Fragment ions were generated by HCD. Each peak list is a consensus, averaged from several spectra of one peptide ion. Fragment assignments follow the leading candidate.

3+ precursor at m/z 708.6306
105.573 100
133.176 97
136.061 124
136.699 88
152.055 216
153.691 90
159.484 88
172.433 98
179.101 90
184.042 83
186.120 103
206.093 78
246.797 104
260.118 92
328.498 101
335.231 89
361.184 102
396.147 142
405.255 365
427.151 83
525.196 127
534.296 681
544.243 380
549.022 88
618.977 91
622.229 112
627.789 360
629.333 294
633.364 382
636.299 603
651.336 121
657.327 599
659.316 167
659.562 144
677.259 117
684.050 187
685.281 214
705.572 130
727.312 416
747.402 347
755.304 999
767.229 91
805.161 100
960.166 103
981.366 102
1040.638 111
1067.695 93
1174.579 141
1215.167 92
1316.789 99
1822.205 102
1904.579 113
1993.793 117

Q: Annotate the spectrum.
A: [(361.184, "b(2)"), (405.255, "y(2)"), (534.296, "y(3)"), (544.243, "b(4)-H3PO4"), (633.364, "y(4)"), (636.299, "y(10)-H3PO4²⁺"), (657.327, "b(5)-H3PO4"), (685.281, "y(10)²⁺"), (727.312, "a(5)"), (747.402, "y(5)"), (755.304, "b(5)")]

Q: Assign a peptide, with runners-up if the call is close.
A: [+144.1021]-TDS[+79.9663]NIPDS[+79.9663]NENVENK[+144.1021], secure

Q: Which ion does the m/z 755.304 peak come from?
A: m/z: 755.304 | Ion: b(5) | Description: the first 5 residues (TDSNI), charge 1+

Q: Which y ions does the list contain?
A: y2, y3, y4, y5 and y10.

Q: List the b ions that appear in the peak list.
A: b2 and b5.